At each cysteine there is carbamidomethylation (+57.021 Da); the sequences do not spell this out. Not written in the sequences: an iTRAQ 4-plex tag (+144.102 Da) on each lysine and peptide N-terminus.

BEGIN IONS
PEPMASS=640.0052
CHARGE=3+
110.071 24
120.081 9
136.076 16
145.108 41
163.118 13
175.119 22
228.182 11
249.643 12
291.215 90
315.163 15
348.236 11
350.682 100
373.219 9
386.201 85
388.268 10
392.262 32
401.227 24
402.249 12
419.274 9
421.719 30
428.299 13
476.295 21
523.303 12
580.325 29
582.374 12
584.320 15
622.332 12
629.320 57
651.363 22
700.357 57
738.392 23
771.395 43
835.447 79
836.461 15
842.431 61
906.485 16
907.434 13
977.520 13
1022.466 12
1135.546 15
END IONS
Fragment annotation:
291.215: y1 +K
392.262: y2 +T
523.303: y3 +M
580.325: y4 +G
651.363: y5 +A
738.392: y6 +S
835.447: y7 +P
906.485: y8 +A
977.520: y9 +A
401.227: b4
629.320: b6 +PM
700.357: b7 +A
771.395: b8 +A
842.431: b9 +A
145.108: cleaved tag
Proposed sequence: AAGGPMAAAVAAPSAGMTK (almost certain)
Modified residues: only the fixed ones | Molecular formula: C76[13C]6H140N22[15N]2O24S2 | Bonds covered: 14 of 18 | Neutral mass: 1916.994 Da | Order not shown by the fragments: A1-G4, P5-M6

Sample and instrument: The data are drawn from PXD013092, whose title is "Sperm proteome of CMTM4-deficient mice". The sample under study is from Mus musculus. Sample conditions: material: sperm; itraq mix: Cmtm4 knockout and wild type. The digest was prepared with trypsin. Instrument used: Q Exactive.